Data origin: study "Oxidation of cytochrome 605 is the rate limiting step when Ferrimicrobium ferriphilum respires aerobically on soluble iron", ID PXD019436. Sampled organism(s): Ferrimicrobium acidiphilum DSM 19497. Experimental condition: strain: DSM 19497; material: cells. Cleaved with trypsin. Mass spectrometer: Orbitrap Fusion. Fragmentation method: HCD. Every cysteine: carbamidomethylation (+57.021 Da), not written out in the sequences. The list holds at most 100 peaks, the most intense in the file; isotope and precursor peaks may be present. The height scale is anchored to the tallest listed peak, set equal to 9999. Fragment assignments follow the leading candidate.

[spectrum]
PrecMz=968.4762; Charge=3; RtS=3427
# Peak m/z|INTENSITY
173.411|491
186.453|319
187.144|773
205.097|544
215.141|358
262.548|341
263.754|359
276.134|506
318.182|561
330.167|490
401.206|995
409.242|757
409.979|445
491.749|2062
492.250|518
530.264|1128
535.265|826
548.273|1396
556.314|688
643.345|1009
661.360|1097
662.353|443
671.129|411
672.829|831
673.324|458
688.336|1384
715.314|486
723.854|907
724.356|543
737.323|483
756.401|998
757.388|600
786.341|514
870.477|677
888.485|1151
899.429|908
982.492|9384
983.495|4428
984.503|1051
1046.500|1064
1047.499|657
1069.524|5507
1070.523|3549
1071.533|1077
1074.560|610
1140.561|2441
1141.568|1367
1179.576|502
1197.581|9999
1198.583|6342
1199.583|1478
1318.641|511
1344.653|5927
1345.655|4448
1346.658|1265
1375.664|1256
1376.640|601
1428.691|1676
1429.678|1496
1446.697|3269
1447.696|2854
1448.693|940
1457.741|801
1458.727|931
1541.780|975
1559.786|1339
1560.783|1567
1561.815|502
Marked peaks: y3 409.242, y4 556.314, y6 756.401, y8 982.492, y8++ 491.749, y9 1069.524, y9++ 535.265, y10 1140.561, y11 1197.581, y12 1344.653, y12++ 672.829, y13 1457.741, b2 215.141, b3 330.167, b4 401.206, b5 548.273, b6 661.360, b9 888.485, b10 1074.560, b12 1318.641, b13 1375.664, b14 1446.697, b15 1559.786, y11-H2O 1179.576, b5-H2O 530.264, b6-H2O 643.345, b8-H2O 757.388, b9-H2O 870.477, b14-H2O 1428.691, b15-H2O 1541.780, a2 187.144, internal FG 205.097, internal FGA 276.134, internal FLG 318.182, y8++ M+1 492.250, y8 M+1 983.495, y8 M+2 984.503, y9 M+1 1070.523, y9 M+2 1071.533, y10 M+1 1141.568, y11 M+1 1198.583, y11 M+2 1199.583, y12 M+1 1345.655, y12 M+2 1346.658, b14 M+1 1447.696, b14 M+2 1448.693, b15 M+1 1560.783
Candidates, best first:
  TLN(deam)AFLGGLWQ(deam)DGALFGASPEEAFYVK 95%
Mods: deamidation on N3 and deamidation on Q11 | Chemical formula: C137H195N29O41 | Calculated monoisotopic mass: 2902.4065 Da | Explained intensity: 87% | Cleavages seen: 18 of 26 | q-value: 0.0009 | Protein's organism: Ferrimicrobium acidiphilum | Stretches of unproven order: T1-L2, G7-L9, Q11-D12, P20-E21, E22-A23, Y25-K27